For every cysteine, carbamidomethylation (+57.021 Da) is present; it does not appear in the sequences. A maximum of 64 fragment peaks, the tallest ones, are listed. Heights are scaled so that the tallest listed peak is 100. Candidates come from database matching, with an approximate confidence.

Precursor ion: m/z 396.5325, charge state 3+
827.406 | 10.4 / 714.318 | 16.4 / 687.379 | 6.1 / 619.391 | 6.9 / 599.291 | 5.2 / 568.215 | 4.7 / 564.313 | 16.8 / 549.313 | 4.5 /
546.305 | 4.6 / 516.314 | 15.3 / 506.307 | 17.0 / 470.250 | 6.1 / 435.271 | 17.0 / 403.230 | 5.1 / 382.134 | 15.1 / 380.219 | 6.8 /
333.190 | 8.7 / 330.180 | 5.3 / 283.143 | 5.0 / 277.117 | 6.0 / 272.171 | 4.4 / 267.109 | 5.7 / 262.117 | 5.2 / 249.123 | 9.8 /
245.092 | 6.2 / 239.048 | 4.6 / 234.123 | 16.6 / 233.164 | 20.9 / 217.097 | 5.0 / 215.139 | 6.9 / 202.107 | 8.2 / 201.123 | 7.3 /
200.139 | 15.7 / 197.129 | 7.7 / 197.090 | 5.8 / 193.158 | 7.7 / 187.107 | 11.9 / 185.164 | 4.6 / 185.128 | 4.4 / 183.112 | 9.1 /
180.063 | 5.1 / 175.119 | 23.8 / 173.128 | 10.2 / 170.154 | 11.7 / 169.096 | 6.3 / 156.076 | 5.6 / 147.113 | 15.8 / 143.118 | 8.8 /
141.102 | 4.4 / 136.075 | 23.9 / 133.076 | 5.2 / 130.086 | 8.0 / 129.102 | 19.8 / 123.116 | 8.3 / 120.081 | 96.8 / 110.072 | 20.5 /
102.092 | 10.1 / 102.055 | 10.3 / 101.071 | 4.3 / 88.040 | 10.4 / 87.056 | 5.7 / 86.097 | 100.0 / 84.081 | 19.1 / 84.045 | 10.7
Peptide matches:
- VNFIDEHWK, confident
Modifications: none
Elemental formula: C56H78N14O15
Theoretical neutral mass: 1186.5771 Da
Precursor mass error: -1.2 ppm
Explained intensity: 49%
Backbone bonds with an ion: 6 of 8
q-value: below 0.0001
Protein match: Apoptosis-associated speck-like protein containing a CARD (pycard, Q9I9N6)
Protein positions: 117-125
Taxon: Danio rerio
Neutral mass: 1186.576 Da
Peak labels:
827.406 | 10.4 [y6+] / 714.318 | 16.4 [y5+] / 687.379 | 6.1 [none] / 619.391 | 6.9 [none] / 599.291 | 5.2 [y4+] / 568.215 | 4.7 [DEHW internal] / 564.313 | 16.8 [none] / 549.313 | 4.5 [none] /
546.305 | 4.6 [none] / 516.314 | 15.3 [none] / 506.307 | 17.0 [none] / 470.250 | 6.1 [y3+] / 435.271 | 17.0 [none] / 403.230 | 5.1 [none] / 382.134 | 15.1 [DEH internal] / 380.219 | 6.8 [none] /
333.190 | 8.7 [y2+] / 330.180 | 5.3 [none] / 283.143 | 5.0 [none] / 277.117 | 6.0 [none] / 272.171 | 4.4 [none] / 267.109 | 5.7 [none] / 262.117 | 5.2 [none] / 249.123 | 9.8 [none] /
245.092 | 6.2 [none] / 239.048 | 4.6 [none] / 234.123 | 16.6 [none] / 233.164 | 20.9 [none] / 217.097 | 5.0 [none] / 215.139 | 6.9 [none] / 202.107 | 8.2 [none] / 201.123 | 7.3 [none] /
200.139 | 15.7 [none] / 197.129 | 7.7 [none] / 197.090 | 5.8 [b2-NH3+] / 193.158 | 7.7 [none] / 187.107 | 11.9 [none] / 185.164 | 4.6 [none] / 185.128 | 4.4 [none] / 183.112 | 9.1 [none] /
180.063 | 5.1 [none] / 175.119 | 23.8 [none] / 173.128 | 10.2 [none] / 170.154 | 11.7 [none] / 169.096 | 6.3 [none] / 156.076 | 5.6 [none] / 147.113 | 15.8 [y1+] / 143.118 | 8.8 [none] /
141.102 | 4.4 [none] / 136.075 | 23.9 [none] / 133.076 | 5.2 [none] / 130.086 | 8.0 [y1-NH3+] / 129.102 | 19.8 [y1-H2O+] / 123.116 | 8.3 [none] / 120.081 | 96.8 [imm. F] / 110.072 | 20.5 [imm. H] /
102.092 | 10.1 [none] / 102.055 | 10.3 [imm. E] / 101.071 | 4.3 [none] / 88.040 | 10.4 [imm. D] / 87.056 | 5.7 [imm. N] / 86.097 | 100.0 [imm. L/I] / 84.081 | 19.1 [imm. K-NH3] / 84.045 | 10.7 [imm. E-H2O]

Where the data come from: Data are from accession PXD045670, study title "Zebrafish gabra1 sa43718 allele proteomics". Derived from Danio rerio. Sample details: material: whole brain homogenate. Protease: trypsin. Acquired on Q Exactive.